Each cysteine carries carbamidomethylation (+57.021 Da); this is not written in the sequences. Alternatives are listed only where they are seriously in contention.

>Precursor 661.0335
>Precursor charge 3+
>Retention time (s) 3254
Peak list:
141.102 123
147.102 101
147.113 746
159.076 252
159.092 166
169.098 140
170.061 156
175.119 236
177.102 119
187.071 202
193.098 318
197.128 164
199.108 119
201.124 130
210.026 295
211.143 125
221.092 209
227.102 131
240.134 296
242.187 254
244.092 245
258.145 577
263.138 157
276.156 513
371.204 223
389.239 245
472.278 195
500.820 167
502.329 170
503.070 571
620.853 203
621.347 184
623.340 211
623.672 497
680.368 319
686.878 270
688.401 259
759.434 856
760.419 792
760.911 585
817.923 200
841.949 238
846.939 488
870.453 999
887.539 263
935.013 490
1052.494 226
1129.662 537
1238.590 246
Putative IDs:
  IKGYFDQELKAWLLEK - 0.99
PTMs: none; Precursor error: +3.3 ppm; Explained intensity: 55%; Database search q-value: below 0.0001; From protein: Large ribosomal subunit protein mL49 (MRPL49, Q13405); Position in protein: 149-164; Taxon: Homo sapiens; Residues the ladder does not order: D6-Q7
Fragment annotation:
m/z 870.453: y(14)++
m/z 759.434: y(6)
m/z 760.419: y(12)++
m/z 147.113: y(1)
m/z 258.145: y(2)-H2O
m/z 1129.662: y(9)
m/z 276.156: y(2)
m/z 193.098: int(GY-CO)
m/z 686.878: y(11)++
m/z 887.539: y(7)
m/z 688.401: y(5)
m/z 242.187: b(2)
m/z 244.092: int(DQ)
m/z 389.239: y(3)
m/z 841.949: y(13)++
m/z 623.340: y(15)+++
m/z 221.092: int(GY)
m/z 620.853: y(10)-NH3++
m/z 502.329: y(4)
m/z 500.820: y(8)++
m/z 159.092: immonium W
m/z 141.102: b(3)-H2O++

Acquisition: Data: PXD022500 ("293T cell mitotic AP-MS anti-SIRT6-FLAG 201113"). The sample was taken from Homo sapiens. The sample: strain: HEK293T; material: cells; treatment: paclitaxel (mitotic arrest); time: mitosis; medium: DMEM with 10% fetal bovine serum; extract: anti-FLAG immunoprecipitation, in-gel digest. The sample was digested using trypsin. Fragment spectra were generated by HCD and measured on Q Exactive HF.